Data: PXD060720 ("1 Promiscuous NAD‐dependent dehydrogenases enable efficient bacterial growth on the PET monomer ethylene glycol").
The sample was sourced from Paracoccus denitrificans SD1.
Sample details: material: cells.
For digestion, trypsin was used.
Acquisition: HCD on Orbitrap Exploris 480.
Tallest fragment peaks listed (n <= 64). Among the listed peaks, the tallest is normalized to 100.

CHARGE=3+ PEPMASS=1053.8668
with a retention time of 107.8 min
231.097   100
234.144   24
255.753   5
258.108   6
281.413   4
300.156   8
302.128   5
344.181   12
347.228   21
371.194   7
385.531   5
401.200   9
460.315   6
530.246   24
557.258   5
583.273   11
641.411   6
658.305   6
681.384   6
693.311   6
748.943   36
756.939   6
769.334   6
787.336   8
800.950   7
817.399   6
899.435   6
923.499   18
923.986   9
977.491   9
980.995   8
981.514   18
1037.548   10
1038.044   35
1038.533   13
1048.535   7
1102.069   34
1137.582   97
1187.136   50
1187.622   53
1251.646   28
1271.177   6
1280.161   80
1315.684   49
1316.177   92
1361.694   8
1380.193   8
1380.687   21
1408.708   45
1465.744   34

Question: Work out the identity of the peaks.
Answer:
| m/z | ion |
|---|---|
| 234.144 | y2+ |
| 347.228 | y3+ |
| 460.315 | y4+ |
| 923.499 | y16++ |
| 980.995 | y17++ |
| 1037.548 | y18++ |
| 1102.069 | y19++ |
| 1137.582 | y20++ |
| 1187.136 | y21++ |
| 1251.646 | y22++ |
| 1280.161 | y23++ |
| 1315.684 | y24++ |
| 1380.193 | y25++ |
| 1408.708 | y26++ |
| 231.097 | b2+ |
| 344.181 | b3+ |
| 401.200 | b4+ |
| 530.246 | b5+ |
| 658.305 | b7+ |
| 787.336 | b8+ |
| 583.273 | b6-H2O+ |
| 769.334 | b8-H2O+ |
| 258.108 | internal GEA |
| 300.156 | internal EIG |
| 371.194 | internal IGEA |
| 1316.177 | y24++ M+1 |
| 1380.687 | y25++ M+1 |

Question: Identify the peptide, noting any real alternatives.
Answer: TEIGEAGEVAEIDMDAMIEREPITVILSK
Match probability: 0.99

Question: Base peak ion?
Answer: That peak, m/z 231.097, is b2+: the first 2 residues (TE), charge 1+.

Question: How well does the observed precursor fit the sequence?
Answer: Theory gives m/z 1053.8648; the error is then +1.9 ppm.

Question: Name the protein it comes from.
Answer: DNA topoisomerase 4 subunit A (parC, A1B539), residues 500 to 528.